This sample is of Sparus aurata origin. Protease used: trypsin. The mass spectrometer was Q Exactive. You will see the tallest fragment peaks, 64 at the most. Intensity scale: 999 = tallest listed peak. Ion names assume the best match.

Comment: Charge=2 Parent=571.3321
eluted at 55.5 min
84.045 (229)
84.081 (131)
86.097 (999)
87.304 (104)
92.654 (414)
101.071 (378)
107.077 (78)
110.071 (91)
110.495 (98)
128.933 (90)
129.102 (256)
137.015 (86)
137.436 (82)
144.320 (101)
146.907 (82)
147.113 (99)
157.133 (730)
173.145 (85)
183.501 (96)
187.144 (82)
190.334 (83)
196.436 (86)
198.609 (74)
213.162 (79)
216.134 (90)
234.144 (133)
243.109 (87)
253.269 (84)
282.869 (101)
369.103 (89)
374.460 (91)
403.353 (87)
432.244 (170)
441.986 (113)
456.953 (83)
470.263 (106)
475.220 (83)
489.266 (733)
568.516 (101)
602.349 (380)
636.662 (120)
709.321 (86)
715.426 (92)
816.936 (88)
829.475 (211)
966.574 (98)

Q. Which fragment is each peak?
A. y(1)+ +K 147.113 | y(2)+ +S 234.144 | y(4)+ +PT 432.244 | y(5)+ +G 489.266 | y(6)+ +L 602.349 | y(8)+ +NL 829.475 | y(1)-H2O+ 129.102 | y(2)-H2O+ 216.134 | y(9)-H2O++ 470.263 | a(2)+ 157.133 | internal QN 243.109 | Imm-Q-NH3 84.045 | Imm-K-NH3 84.081 | Imm-L/I 86.097 | Imm-Q 101.071

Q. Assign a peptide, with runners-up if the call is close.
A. {"AIQNLLGPTSK": 0.99}

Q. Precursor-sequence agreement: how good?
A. From the calculated m/z, 571.3324, an error of -0.5 ppm follows.

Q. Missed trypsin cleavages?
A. Zero.

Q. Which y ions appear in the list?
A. y1, y2, y4, y5, y6 and y8.

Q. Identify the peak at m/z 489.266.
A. At m/z 489.266 the ion is y(5)+, which denotes the last 5 residues (GPTSK), charge 1+.